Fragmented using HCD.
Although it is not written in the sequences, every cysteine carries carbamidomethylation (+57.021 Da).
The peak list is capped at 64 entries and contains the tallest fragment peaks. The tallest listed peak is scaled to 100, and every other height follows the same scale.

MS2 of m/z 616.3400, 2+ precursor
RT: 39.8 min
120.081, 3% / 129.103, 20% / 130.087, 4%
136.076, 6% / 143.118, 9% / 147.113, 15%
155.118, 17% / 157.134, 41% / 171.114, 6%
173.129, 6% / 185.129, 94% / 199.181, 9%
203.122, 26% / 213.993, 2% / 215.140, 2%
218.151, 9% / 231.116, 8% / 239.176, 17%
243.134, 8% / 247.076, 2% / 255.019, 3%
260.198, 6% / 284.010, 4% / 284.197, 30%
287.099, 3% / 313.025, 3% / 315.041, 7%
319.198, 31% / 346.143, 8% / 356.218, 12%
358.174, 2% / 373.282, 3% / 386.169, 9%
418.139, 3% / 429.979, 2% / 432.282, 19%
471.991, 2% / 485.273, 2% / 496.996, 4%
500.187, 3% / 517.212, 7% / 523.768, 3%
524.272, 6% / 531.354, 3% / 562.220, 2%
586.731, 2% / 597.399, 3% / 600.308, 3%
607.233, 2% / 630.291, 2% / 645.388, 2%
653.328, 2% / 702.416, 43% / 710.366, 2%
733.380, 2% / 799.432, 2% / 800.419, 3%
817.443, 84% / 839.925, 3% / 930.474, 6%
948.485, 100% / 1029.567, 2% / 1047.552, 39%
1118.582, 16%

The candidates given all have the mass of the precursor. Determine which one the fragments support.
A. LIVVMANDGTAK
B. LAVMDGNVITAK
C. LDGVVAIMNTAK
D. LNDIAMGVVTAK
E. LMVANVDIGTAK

B = LAVMDGNVITAK.

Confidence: high
Ion assignments:
948.49 y9
185.13 b2
817.44 y8
702.42 y7
157.13 a2
1047.55 y10
319.20 y3
284.20 b3
203.12 int(VM-CO)
129.10 y1-H2O
432.28 y4
1118.58 y11
147.11 y1
143.12 int(AV-CO)
386.17 int(DGNV)
218.15 y2
231.12 int(VM)
346.14 int(VMD)
171.11 int(AV)
930.47 y9-H2O
130.09 y1-NH3
800.42 y8-NH3
418.14 int(MDGN)
531.35 y5
287.10 int(DGN)
247.08 int(MD)
215.14 int(IT)
799.43 y8-H2O